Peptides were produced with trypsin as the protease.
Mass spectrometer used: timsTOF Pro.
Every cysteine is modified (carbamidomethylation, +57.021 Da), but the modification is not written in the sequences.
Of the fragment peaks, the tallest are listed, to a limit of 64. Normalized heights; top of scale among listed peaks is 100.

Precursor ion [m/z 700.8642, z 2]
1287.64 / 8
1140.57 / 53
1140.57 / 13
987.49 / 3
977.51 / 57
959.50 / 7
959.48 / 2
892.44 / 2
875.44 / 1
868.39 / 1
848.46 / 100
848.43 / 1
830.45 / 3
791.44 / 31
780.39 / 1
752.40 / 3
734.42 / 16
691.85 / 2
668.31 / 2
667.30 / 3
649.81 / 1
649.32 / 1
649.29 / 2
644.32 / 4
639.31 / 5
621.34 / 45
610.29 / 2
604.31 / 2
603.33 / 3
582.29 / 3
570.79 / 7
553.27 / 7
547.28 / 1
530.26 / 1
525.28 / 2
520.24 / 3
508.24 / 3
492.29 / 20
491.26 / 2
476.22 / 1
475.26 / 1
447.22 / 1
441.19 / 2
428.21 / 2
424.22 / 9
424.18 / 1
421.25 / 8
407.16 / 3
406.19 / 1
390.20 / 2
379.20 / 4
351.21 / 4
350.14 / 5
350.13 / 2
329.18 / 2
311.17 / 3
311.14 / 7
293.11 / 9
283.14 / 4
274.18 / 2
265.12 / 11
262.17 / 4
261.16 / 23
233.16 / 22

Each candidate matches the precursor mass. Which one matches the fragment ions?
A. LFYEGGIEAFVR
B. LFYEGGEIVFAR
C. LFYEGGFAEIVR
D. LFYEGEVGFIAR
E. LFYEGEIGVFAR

Option A.

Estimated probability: 99%
Interpreted peaks: [(274.18, "y2"), (421.25, "y3"), (492.29, "y4"), (621.34, "y5"), (734.42, "y6"), (791.44, "y7"), (848.46, "y8"), (977.51, "y9"), (1140.57, "y10"), (570.79, "y10++"), (1287.64, "y11"), (644.32, "y11++"), (261.16, "b2"), (424.22, "b3"), (553.27, "b4"), (610.29, "b5"), (667.30, "b6"), (780.39, "b7"), (475.26, "y4-NH3"), (603.33, "y5-H2O"), (604.31, "y5-NH3"), (830.45, "y8-H2O"), (959.50, "y9-H2O"), (649.29, "b6-H2O"), (233.16, "a2"), (582.29, "a5"), (639.31, "a6"), (752.40, "a7"), (691.85, "precursor-H2O++"), (265.12, "int. YE-CO"), (293.11, "int. YE"), (311.14, "int. FY"), (447.22, "int. EAFV")]